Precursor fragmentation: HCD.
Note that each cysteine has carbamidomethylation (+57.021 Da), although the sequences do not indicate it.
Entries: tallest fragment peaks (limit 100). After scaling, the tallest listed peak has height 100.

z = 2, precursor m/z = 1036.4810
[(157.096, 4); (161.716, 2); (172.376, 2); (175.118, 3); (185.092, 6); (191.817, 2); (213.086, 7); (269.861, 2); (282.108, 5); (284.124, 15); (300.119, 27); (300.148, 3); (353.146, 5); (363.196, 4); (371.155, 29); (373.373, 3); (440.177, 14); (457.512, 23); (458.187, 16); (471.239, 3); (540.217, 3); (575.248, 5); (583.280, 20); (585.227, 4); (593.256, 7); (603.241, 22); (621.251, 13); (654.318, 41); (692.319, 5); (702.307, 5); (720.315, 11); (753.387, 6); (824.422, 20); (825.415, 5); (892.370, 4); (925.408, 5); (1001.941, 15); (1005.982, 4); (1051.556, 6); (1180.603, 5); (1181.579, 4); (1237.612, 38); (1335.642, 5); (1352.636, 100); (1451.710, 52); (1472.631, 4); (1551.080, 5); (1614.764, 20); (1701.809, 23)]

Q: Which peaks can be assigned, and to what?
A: {"a2": 157.096, "y1": 175.118, "b2": 185.092, "int(PD)": 213.086, "b3-18": 282.108, "int(PDA)": 284.124, "b3": 300.119, "b4-18": 353.146, "y3": 363.196, "b4": 371.155, "b5-18": 440.177, "b5": 458.187, "y5": 583.280, "a6": 593.256, "b6-18": 603.241, "b6": 621.251, "y6": 654.318, "a7": 692.319, "b7-18": 702.307, "b7": 720.315, "y7": 753.387, "y8": 824.422, "b9": 892.370, "y10": 1051.556, "y11": 1180.603, "y12": 1237.612, "y13": 1352.636, "y14": 1451.710, "b15-17": 1472.631, "y15": 1614.764, "y16": 1701.809}

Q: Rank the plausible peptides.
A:
- SPDASYVN(+0.98)GENIAVAGYSTR | 99%